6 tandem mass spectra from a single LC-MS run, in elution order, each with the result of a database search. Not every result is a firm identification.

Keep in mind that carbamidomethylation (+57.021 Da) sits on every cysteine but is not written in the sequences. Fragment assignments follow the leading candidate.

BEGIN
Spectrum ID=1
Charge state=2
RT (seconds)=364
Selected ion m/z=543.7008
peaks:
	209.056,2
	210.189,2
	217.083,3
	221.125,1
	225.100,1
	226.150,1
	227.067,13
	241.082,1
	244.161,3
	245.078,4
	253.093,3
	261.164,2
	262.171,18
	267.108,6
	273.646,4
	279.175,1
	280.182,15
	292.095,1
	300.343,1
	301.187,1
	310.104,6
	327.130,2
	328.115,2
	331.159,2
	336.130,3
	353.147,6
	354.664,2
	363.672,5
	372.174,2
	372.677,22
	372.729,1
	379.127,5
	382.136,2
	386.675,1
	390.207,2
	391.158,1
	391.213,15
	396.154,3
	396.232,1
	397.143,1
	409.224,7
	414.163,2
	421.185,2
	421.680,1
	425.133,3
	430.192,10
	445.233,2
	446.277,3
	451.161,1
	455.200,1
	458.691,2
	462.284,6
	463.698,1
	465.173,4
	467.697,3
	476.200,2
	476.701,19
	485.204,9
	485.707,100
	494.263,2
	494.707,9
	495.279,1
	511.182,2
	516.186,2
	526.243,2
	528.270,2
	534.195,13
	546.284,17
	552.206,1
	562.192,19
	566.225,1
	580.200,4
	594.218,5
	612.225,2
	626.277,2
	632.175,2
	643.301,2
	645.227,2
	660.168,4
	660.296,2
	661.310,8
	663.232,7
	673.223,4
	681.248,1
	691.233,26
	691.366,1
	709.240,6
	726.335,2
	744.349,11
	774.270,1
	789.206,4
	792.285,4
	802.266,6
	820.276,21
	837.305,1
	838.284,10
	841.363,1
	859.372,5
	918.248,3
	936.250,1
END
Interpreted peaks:
ion	m/z
y(3)	409.224
y(6)	792.285
b(3)	382.136
b(4)	511.182
y(3)-H2O	391.213
y(6)-H2O	774.270
b(5)-H3PO4	580.200
b(5)-H2O	660.168
a(2)	267.108
precursor-H3PO4++	494.707
Ranked matches:
1. T[Phospho]LSES[Phospho]FSR - uncertain
2. T[Phospho]LS[Phospho]ESFSR - outside chance
3. TLS[Phospho]ES[Phospho]FSR - outside chance
4. T[Phospho]LSESFS[Phospho]R - outside chance

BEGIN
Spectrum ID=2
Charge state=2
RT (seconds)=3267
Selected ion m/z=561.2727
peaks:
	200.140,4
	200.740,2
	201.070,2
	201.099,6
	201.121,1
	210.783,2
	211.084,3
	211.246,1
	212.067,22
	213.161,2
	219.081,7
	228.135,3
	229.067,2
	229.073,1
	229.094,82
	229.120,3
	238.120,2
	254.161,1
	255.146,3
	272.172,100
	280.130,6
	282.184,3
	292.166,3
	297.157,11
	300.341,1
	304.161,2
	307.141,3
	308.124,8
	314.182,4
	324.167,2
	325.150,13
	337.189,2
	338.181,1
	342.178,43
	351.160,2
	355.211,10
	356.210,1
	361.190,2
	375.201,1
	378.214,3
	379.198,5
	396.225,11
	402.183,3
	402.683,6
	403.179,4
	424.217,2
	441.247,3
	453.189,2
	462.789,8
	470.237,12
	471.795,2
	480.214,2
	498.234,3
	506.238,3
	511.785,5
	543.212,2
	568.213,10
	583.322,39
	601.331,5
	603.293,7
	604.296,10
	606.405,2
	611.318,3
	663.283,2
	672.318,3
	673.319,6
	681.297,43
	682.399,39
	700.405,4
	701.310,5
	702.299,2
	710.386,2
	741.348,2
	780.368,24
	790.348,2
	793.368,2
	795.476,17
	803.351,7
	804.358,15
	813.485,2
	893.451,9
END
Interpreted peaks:
ion	m/z
y(2)	272.172
y(3)	453.189
y(4)	568.213
y(5)	681.297
y(6)	780.368
y(7)	893.451
b(2)	229.094
b(3)	342.178
b(4)	441.247
y(2)-H2O	254.161
y(2)-NH3	255.146
y(3)-H3PO4	355.211
y(4)-H3PO4	470.237
y(5)-H3PO4	583.322
y(5)-H2O	663.283
y(5)-H3PO4++	292.166
y(7)-H3PO4	795.476
b(2)-H2O	211.084
b(2)-NH3	212.067
b(3)-H2O	324.167
b(3)-NH3	325.150
b(4)-NH3	424.217
a(2)	201.099
a(3)	314.182
int. NL-CO	200.140
int. LV	213.161
int. NL	228.135
int. ID	229.120
Ranked matches:
1. NNLVIDT[Phospho]PR - secure
Modified residues: phosphorylation on T7
Molecular formula: C44H77N14O18P
Bond coverage: 6 of 8
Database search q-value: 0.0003
Order not shown by the fragments: P8-R9

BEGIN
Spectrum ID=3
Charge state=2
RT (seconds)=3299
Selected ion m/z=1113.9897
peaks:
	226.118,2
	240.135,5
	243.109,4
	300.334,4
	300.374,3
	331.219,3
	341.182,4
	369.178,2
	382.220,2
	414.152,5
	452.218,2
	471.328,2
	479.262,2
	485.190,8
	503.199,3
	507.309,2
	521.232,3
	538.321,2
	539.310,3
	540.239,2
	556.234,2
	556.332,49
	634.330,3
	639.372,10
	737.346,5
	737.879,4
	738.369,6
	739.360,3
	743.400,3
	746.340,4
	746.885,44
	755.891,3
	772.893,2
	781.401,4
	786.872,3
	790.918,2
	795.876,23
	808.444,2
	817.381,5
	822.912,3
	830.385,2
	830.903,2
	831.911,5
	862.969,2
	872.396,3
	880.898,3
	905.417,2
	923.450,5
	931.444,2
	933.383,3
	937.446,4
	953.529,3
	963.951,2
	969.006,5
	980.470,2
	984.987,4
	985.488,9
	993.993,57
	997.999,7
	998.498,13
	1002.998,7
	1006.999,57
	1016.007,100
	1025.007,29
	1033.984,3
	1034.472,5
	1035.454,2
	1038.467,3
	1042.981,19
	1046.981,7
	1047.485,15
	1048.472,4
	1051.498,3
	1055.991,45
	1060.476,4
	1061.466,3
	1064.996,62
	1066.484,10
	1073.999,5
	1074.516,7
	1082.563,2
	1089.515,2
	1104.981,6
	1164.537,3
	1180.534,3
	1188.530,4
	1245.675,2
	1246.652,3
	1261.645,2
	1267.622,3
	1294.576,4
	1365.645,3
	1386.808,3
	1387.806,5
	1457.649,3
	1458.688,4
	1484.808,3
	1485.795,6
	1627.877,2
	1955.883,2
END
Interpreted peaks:
ion	m/z
y(2)	331.219
y(4)	556.332
y(5)	737.346
y(7)	923.450
y(8)	1051.498
y(9)	1180.534
y(10)	1294.576
y(11)	1365.645
y(13)++	795.876
b(4)	369.178
b(9)	933.383
y(4)-H2O	538.321
y(4)-NH3	539.310
y(5)-H3PO4	639.372
y(8)-H3PO4	953.529
y(8)-NH3	1034.472
y(9)-H3PO4	1082.563
y(11)-H3PO4++	634.330
y(13)-H3PO4++	746.885
y(13)-H2O++	786.872
y(14)-H3PO4++	830.385
y(15)-H3PO4++	880.898
y(16)-H3PO4++	937.446
b(5)-H2O	452.218
a(4)	341.182
precursor-H3PO4++	1064.996
precursor-H2O++	1104.981
int. PQR	382.220
int. PQANE	540.239
Ranked matches:
1. [Gln->pyro-Glu]-QGSITS[Phospho]PQANEQSVT[Phospho]PQRR - secure
Modified residues: cyclisation to pyroglutamate on the N-terminus, phosphorylation on S6 and phosphorylation on T15
Molecular formula: C84H141N29O38P2
Bond coverage: 10 of 18
Order not shown by the fragments: Q1-I4, T5-S6, P7-Q8, S13-V14, P16-Q17

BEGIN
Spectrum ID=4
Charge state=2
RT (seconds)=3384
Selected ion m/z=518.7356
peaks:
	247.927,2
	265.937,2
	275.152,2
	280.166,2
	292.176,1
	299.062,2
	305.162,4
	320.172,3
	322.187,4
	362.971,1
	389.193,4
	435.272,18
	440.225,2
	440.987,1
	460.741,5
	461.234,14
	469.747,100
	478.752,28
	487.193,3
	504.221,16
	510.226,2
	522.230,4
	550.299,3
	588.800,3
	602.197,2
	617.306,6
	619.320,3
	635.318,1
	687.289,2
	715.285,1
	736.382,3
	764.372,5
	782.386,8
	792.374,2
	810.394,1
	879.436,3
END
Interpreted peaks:
ion	m/z
y(2)	322.187
y(3)	435.272
y(4)	550.299
b(2)	320.172
b(4)	602.197
b(5)	715.285
y(2)-NH3	305.162
y(5)-H3PO4	619.320
y(6)-H3PO4	782.386
b(3)-H3PO4	389.193
b(4)-H3PO4	504.221
b(5)-H3PO4	617.306
b(6)-H3PO4	764.372
a(2)	292.176
a(5)	687.289
precursor-H3PO4++	469.747
precursor-NH3++	510.226
Ranked matches:
1. RYS[Phospho]DIFR - secure
Modified residues: phosphorylation on S3
Molecular formula: C43H66N13O15P
Bond coverage: 4 of 6
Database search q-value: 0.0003
Order not shown by the fragments: R1-Y2, F6-R7

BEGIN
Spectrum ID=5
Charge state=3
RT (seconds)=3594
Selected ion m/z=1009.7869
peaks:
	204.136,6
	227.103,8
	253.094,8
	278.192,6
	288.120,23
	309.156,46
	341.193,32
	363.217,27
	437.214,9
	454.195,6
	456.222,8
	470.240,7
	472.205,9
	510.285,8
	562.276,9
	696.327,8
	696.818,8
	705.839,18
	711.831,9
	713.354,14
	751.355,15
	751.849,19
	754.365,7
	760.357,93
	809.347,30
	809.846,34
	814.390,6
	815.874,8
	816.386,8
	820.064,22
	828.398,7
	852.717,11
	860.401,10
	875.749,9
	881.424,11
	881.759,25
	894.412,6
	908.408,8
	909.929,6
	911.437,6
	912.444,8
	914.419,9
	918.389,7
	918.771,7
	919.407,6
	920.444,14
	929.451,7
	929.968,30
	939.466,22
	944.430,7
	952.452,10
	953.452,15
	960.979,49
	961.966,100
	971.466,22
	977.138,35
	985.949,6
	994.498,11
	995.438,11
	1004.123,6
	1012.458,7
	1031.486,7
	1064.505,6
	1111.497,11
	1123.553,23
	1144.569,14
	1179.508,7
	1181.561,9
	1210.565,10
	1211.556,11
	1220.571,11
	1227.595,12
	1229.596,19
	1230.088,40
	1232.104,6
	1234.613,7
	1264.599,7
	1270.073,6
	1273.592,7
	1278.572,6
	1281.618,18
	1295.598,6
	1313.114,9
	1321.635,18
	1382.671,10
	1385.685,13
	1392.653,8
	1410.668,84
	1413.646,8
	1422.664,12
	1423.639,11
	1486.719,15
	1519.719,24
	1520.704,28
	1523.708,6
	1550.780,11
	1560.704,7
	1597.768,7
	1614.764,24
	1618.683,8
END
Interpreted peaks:
ion	m/z
y(2)	204.136
y(3)	341.193
y(4)	456.222
y(6)	713.354
y(7)	828.398
y(14)++	809.347
y(22)++	1278.572
b(3)	288.120
b(5)	472.205
b(9)	918.389
b(10)	1031.486
b(11)	1144.569
b(12)	1281.618
b(13)	1410.668
b(13)++	705.839
b(14)++	754.365
b(16)++	860.401
b(17)++	909.929
y(6)-NH3	696.327
y(10)-H3PO4	1111.497
y(11)-H3PO4	1210.565
y(13)-H3PO4	1422.664
y(13)-H3PO4++	711.831
y(14)-H3PO4	1519.719
y(14)-H3PO4++	760.357
y(22)-H3PO4++	1229.596
y(22)-NH3++	1270.073
y(24)-H3PO4++	1321.635
b(5)-H2O	454.195
b(13)-H2O	1392.653
b(13)-H2O++	696.818
a(13)	1382.671
precursor-H3PO4+++	977.138
precursor-NH3+++	1004.123
y(14)++ isotope	809.846
y(22)-H3PO4++ isotope	1230.088
Ranked matches:
1. TGEPSPPHDILHEPPDVVS[Phospho]DDEKDHGK - secure
Modified residues: phosphorylation on S19
Molecular formula: C126H192N35O50P
Bond coverage: 15 of 26
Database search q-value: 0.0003
Order not shown by the fragments: T1-E3, P4-S5, P6-D9, P15-D16, V18-D20, E22-K23, G26-K27

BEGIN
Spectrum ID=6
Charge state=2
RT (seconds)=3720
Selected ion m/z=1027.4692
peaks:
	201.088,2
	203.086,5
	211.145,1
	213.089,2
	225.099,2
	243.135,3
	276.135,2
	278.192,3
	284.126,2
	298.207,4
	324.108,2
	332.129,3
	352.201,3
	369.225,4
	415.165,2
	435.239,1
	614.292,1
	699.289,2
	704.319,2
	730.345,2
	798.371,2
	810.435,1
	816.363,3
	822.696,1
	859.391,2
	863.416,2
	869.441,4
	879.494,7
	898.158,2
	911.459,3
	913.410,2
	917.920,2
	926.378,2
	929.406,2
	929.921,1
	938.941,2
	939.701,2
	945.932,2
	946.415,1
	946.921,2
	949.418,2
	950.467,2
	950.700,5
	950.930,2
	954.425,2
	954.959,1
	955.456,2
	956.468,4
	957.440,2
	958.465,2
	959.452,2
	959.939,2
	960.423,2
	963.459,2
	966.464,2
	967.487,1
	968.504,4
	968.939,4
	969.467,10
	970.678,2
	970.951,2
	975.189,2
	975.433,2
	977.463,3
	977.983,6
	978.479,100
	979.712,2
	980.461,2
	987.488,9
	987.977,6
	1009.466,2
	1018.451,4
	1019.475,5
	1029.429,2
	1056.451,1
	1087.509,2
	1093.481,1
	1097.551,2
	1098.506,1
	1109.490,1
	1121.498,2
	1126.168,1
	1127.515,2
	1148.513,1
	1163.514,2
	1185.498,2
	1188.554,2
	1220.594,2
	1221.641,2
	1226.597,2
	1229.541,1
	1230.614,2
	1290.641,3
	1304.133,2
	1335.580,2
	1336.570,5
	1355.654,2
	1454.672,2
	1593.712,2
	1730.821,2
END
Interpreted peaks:
ion	m/z
y(3)	369.225
y(8)	869.441
y(10)	1097.551
y(11)	1226.597
y(12)	1355.654
y(15)	1730.821
y(16)++	949.418
b(2)	324.108
b(5)	699.289
b(8)	1056.451
b(9)	1185.498
y(3)-NH3	352.201
y(9)-H2O	980.461
b(6)-H3PO4	730.345
b(7)-H3PO4	859.391
b(8)-H3PO4	958.465
b(9)-H3PO4	1087.509
b(10)-H3PO4	1188.554
precursor-H3PO4++	978.479
precursor-H2O++	1018.451
Ranked matches:
1. RS[Phospho]FEVEEVETPNSTPPR - secure
Modified residues: phosphorylation on S2
Molecular formula: C84H133N24O34P
Bond coverage: 8 of 16
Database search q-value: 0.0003
Order not shown by the fragments: F3-V5, T10-T14, P15-R17

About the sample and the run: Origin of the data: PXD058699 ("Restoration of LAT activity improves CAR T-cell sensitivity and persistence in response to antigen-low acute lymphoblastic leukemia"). The sample comes from Homo sapiens. Sample conditions: strain: Jurkat (CD22BBz CAR clone) co-incubated with NALM6; material: cells; time: 15 min co-incubation; extract: phosphopeptides (TiO2 and Fe-NTA enrichment); fraction: high pH fraction 11. The peptides result from digestion with trypsin. Spectra were acquired by HCD fragmentation; the instrument was Q Exactive HF-X.